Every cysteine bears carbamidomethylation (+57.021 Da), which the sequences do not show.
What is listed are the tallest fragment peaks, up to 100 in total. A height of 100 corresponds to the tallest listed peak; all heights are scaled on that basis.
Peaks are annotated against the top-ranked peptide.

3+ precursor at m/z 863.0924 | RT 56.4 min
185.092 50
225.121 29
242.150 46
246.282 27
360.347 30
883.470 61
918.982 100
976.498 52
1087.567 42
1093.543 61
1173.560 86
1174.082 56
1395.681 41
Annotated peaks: 883.470 [y16++], 918.982 [y17++ +A], 976.498 [y18++ +D], 1093.543 [y20++ +SF], 1173.560 [y21++ +C], 242.150 [b2+ +IQ], 225.121 [b2-NH3+]
ID: IQCSFDASGTLTPERAALSYFPR
ID confidence: 60%

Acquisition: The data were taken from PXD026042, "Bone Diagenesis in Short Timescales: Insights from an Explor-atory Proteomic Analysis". The sample derives from Rattus rattus. Exploratory bottom-up proteomics of rat limb bones to see how post-mortem conditions affect bone protein decay over short forensic timescales. Whole carcasses and excised fleshed limbs were exposed on a plastic surface, and defleshed bones were buried in soil. Samples were retrieved at intervals over 28 weeks, with 0-week controls. Bone decalcified in 10% formic acid; the insoluble pellet was extracted with guanidine hydrochloride, buffer-exchanged, reduced, alkylated, trypsin-digested and C18-desalted; nanoLC-MS/MS on a Q Exactive Plus with a top-10 DDA method. Sample conditions: material: limb bone; extract: acid-insoluble guanidine hydrochloride extract. Enzyme used for proteolysis: trypsin.